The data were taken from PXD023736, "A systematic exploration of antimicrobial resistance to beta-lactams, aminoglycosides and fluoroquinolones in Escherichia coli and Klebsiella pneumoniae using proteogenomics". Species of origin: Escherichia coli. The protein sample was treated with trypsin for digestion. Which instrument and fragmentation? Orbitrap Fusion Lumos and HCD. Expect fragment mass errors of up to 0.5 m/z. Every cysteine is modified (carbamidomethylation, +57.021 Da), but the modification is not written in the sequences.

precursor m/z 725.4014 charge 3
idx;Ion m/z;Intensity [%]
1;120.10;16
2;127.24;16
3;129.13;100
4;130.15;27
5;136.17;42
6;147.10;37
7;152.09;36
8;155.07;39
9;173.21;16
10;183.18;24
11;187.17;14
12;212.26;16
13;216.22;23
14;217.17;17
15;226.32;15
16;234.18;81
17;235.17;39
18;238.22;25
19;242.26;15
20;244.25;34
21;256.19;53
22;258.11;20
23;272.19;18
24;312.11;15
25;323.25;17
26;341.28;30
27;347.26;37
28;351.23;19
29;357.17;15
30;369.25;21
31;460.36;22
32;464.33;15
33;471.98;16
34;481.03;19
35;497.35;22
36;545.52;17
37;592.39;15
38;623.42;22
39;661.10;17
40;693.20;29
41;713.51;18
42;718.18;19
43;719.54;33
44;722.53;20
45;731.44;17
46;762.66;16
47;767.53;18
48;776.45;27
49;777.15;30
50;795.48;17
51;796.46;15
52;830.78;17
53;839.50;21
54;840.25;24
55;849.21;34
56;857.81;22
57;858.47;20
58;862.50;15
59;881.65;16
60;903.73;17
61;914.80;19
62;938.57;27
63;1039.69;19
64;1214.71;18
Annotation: [(147.10, "y1 +K"), (234.18, "y2 +S"), (347.26, "y3 +L"), (460.36, "y4 +I"), (623.42, "y5 +Y"), (938.57, "y8 +SEV"), (1214.71, "y10 +FE"), (839.50, "y14++"), (903.73, "y15++ +K"), (155.07, "b2 +PG"), (256.19, "b3 +T"), (369.25, "b4 +I"), (497.35, "b5 +K"), (731.44, "b7 +PH"), (481.03, "b9++ +TK"), (776.45, "b14++"), (914.80, "b16++ +YI"), (129.13, "y1-H2O"), (238.22, "b3-H2O"), (351.23, "b4-H2O"), (471.98, "b9-H2O++"), (545.52, "b10-H2O++"), (767.53, "b14-H2O++"), (849.21, "b15-H2O++"), (341.28, "a4"), (713.51, "b7-H2O or y12-H2O++"), (722.53, "y6 or y12++"), (719.54, "p-H2O+++"), (120.10, "imm F"), (136.17, "imm Y")]
Top hit: PGTIKPHTKFESEVYILSK (confidence 99%)
PTMs: none | Formula: C101H160N24O29 | Intensity explained: 57% | Bonds covered: 12 of 18 | Protein: Elongation factor Tu (tufA, P0A6N3) | Position in protein: 296-314 | Residues the ladder does not order: P1-G2, P6-H7, T8-K9, F10-E11, S12-V14